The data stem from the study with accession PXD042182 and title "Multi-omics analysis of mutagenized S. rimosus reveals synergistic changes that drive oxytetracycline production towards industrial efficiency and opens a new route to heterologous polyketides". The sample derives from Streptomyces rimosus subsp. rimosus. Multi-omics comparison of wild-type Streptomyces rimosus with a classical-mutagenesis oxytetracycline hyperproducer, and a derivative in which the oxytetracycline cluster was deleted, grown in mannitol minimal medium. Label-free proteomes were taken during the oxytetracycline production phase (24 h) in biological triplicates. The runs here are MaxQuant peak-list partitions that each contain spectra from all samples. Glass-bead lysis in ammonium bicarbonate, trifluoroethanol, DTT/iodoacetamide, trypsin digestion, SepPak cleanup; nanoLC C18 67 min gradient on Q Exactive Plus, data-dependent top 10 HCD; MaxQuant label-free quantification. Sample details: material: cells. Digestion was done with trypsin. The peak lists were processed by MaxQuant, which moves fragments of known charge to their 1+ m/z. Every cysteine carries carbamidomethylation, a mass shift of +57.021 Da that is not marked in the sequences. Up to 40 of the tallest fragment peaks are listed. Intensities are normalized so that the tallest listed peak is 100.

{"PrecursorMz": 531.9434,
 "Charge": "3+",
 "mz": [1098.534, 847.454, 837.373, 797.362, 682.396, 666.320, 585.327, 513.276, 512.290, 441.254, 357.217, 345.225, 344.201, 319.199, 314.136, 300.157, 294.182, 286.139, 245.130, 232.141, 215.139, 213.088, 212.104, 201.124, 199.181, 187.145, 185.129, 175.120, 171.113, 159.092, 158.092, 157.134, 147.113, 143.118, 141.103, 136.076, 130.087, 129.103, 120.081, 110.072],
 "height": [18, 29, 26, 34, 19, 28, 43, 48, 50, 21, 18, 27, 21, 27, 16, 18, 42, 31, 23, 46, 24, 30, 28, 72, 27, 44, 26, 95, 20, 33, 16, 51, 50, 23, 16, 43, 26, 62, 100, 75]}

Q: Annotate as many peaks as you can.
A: 147.113 y1 +K, 294.182 y2 +F, 441.254 y3 +F, 512.290 y4 +A, 682.396 y6 +GI, 357.217 b3 +DIK, 585.327 b5 +DL, 129.103 y1-H2O, 130.087 y1-NH3, 201.124 a2, 286.139 int(DGI), 120.081 imm F

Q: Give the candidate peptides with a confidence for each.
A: DIKDLPDDGIAFFK (0.99)

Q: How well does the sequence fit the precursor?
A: m/z (calc) = 531.9435; error = -0.2 ppm.

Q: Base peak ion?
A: m/z 120.081: imm F, the immonium ion of phenylalanine.

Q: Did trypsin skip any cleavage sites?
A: 1, namely after K3.